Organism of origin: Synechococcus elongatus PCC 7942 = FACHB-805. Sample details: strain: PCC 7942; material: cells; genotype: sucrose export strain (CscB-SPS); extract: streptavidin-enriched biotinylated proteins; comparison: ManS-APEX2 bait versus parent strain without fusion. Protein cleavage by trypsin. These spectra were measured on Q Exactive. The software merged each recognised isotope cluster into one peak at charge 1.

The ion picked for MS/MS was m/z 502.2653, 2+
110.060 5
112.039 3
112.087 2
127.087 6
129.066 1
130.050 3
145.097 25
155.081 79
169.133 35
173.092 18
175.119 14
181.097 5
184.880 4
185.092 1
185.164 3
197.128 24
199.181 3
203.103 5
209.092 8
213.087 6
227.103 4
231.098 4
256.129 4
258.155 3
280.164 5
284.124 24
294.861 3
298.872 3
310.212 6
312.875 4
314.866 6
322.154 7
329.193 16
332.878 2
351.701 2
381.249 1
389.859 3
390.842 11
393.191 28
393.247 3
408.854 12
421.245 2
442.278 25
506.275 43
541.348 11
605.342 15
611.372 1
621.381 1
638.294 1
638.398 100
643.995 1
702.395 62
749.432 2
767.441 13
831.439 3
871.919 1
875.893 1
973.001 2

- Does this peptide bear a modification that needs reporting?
  Yes, the peptide has oxidation on M8.

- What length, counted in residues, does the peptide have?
  9 residues in total.

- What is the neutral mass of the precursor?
  1002.516 Da. Working: subtract the proton mass 1.00728 from the m/z, then multiply by 2.

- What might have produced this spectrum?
    ATEPVLAM[Oxidation]R	very high

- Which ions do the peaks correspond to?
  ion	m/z
y1	175.12
y2	322.15
y3	393.19
y4	506.28
y5	605.34
y6	702.40
y6++	351.70
y7	831.44
b2	173.09
y2-CH4SO	258.16
y3-CH4SO	329.19
y4-CH4SO	442.28
y5-CH4SO	541.35
y6-CH4SO	638.40
y7-CH4SO	767.44
b2-H2O	155.08
b3-H2O	284.12
a2	145.10
int. PV-CO	169.13
int. PV	197.13
int. TE-CO	203.10
int. EP-H2O	209.09
int. TE-H2O	213.09
int. EP	227.10
int. TE	231.10
int. PVL	310.21
int. PVLA	381.25
imm(R-NH3)	112.09

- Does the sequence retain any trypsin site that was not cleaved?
  None were missed.